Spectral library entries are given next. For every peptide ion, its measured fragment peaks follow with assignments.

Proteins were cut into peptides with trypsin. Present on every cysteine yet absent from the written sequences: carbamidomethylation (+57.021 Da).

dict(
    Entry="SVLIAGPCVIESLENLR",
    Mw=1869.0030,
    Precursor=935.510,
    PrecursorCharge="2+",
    data=[(1386.705,1.00,"y12+"),(300.192,0.98,"b3+"),(1457.742,0.73,"y13+"),(187.108,0.68,"b2+"),(1329.684,0.57,"y11+"),(973.531,0.38,"y8+"),(860.448,0.28,"y7+"),(159.113,0.27,"a2+"),(731.404,0.24,"y6+"),(199.181,0.16,"internal LI-CO"),(1072.603,0.15,"y9+"),(227.176,0.14,"internal LI"),(413.276,0.14,"b4+"),(255.170,0.13),(1570.830,0.13,"y14+"),(371.229,0.11),(402.246,0.11,"y3+"),(410.239,0.09),(282.181,0.08,"b3-H2O+"),(175.119,0.08,"y1+"),(258.090,0.08,"internal PC"),(357.158,0.08,"internal PCV"),(531.288,0.07,"y4+"),(315.111,0.07,"internal GPC"),(258.145,0.06),(1232.630,0.06,"y10+"),(428.249,0.06),(385.281,0.06,"a4+"),(240.133,0.06),(353.218,0.06),(644.371,0.06,"y5+"),(485.218,0.05),(326.208,0.05),(414.181,0.05,"internal GPCV"),(484.314,0.04,"b5+"),(395.265,0.04,"b4-H2O+"),(298.212,0.04,"internal LIA"),(288.203,0.04,"y2+"),(598.305,0.04),(523.325,0.04,"b6-H2O+"),(466.302,0.04,"b5-H2O+"),(297.156,0.04),(343.231,0.04),(457.223,0.04),(267.110,0.04),(311.171,0.03),(323.170,0.03),(394.208,0.03),(439.294,0.03),(470.242,0.03,"internal PCVI"),(1369.681,0.02,"y12-NH3+"),(1440.719,0.02,"y13-NH3+"),(1572.821,0.02),(527.263,0.02),(400.256,0.02),(383.227,0.02),(185.129,0.02,"internal IA"),(386.147,0.02,"internal AGPC"),(213.160,0.02,"internal VL"),(1368.672,0.02),(1684.906,0.02),(133.043,0.02,"C(cam) immonium"),(200.139,0.02),(842.455,0.02,"y15++")]
)
P(correct): 99%

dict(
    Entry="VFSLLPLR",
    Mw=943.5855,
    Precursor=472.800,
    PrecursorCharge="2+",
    data=[(120.081,1.00,"F immonium"),(72.081,0.75,"V immonium"),(698.456,0.59,"y6+"),(219.149,0.52,"a2+"),(86.096,0.40,"L/I immonium"),(385.255,0.24,"y3+"),(247.143,0.18,"b2+"),(498.340,0.16,"y4+"),(611.428,0.12,"y5+"),(368.227,0.12,"y3-NH3+"),(175.118,0.11,"y1+"),(110.071,0.09),(70.065,0.08,"P immonium"),(845.517,0.08,"y7+"),(316.164,0.06,"b3-H2O+"),(92.424,0.05),(84.081,0.04),(89.060,0.03),(84.045,0.03),(330.183,0.03),(201.122,0.03,"internal SL"),(173.128,0.03,"internal SL-CO"),(211.143,0.03,"internal LP"),(334.176,0.02,"b3+"),(129.103,0.02),(889.456,0.02),(325.219,0.02),(235.106,0.02,"internal FS"),(94.631,0.02),(599.520,0.02),(185.165,0.02),(481.316,0.02,"y4-NH3+"),(183.149,0.02,"internal LP-CO"),(400.123,0.02),(173.576,0.02),(216.424,0.02),(140.231,0.02),(108.682,0.02),(130.086,0.02),(66.047,0.02),(87.055,0.01),(139.632,0.01)]
)
P(correct): 99%

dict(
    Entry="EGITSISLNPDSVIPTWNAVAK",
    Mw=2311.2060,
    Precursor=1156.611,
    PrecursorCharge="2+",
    data=[(886.479,1.00,"y8+"),(1397.739,0.61,"y13+"),(359.204,0.24),(725.432,0.21),(999.569,0.21,"y9+"),(312.155,0.21),(470.225,0.20,"b5-H2O+"),(1511.778,0.20,"y14+"),(171.113,0.19,"internal GI"),(1712.917,0.19,"y16+ M+1"),(383.192,0.18,"b4-H2O+"),(583.311,0.17,"b6-H2O+"),(1711.917,0.17,"y16+"),(652.324,0.16),(839.471,0.15),(953.560,0.13),(1662.934,0.13),(369.176,0.13),(1185.661,0.13,"y11+"),(952.562,0.12),(1476.862,0.12),(570.269,0.12,"internal PTWNA"),(1052.626,0.11),(565.297,0.11),(482.261,0.11),(270.181,0.11),(669.336,0.10,"internal PTWNAV"),(502.298,0.10,"y5+"),(488.234,0.10,"b5+"),(452.215,0.10),(1200.528,0.10),(434.205,0.10),(1625.871,0.09),(202.083,0.09),(1164.709,0.09),(634.317,0.09),(272.160,0.09,"a3+"),(2211.137,0.09),(315.166,0.09,"internal SLN"),(567.317,0.08),(1166.712,0.08),(1199.550,0.07),(254.150,0.06),(187.108,0.05,"internal SV"),(169.133,0.05),(688.368,0.05),(584.331,0.05,"y11-H2O++"),(765.420,0.05),(1713.853,0.05),(401.203,0.04,"b4+"),(218.150,0.04,"y2+"),(365.183,0.04),(414.236,0.04),(1477.831,0.04),(512.269,0.04,"internal PDSVI"),(1494.770,0.04,"y14-NH3+"),(197.129,0.04),(1051.621,0.04),(399.186,0.04,"internal PDSV"),(225.159,0.04),(425.241,0.04),(201.123,0.04,"y2-NH3+"),(1280.753,0.04),(187.071,0.04,"b2+")]
)
P(correct): 99%